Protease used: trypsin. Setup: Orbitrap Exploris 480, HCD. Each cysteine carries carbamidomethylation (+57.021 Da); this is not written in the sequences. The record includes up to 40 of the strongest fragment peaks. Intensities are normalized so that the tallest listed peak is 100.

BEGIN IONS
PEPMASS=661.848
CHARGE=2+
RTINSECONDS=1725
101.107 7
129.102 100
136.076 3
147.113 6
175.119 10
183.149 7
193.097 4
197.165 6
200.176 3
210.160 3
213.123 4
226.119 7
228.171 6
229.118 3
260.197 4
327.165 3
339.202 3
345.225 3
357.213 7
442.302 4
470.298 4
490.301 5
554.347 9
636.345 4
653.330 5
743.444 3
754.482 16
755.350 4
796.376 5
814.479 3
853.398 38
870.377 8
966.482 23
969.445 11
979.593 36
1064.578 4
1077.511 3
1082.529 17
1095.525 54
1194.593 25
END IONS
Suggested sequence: KVEIGCYQGLR (99%)
Modifications: only the fixed ones; Molecular formula: C57H95N17O17S; Theoretical neutral mass: 1321.6813 Da; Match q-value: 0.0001; Taxon: Streptomyces albidoflavus; Neutral mass: 1321.681 Da
Matched peaks: 101.11: a1, 136.08: imm Y, 175.12: y1, 200.18: a2, 210.16: b2-H2O, 228.17: b2, 229.12: int(VE), 339.20: b3-H2O, 345.23: y3, 357.21: b3, 442.30: a4, 470.30: b4, 636.35: y5, 653.33: prec-NH3++, 796.38: y6, 853.40: y7, 966.48: y8, 1077.51: y9-H2O, 1095.53: y9, 1194.59: y10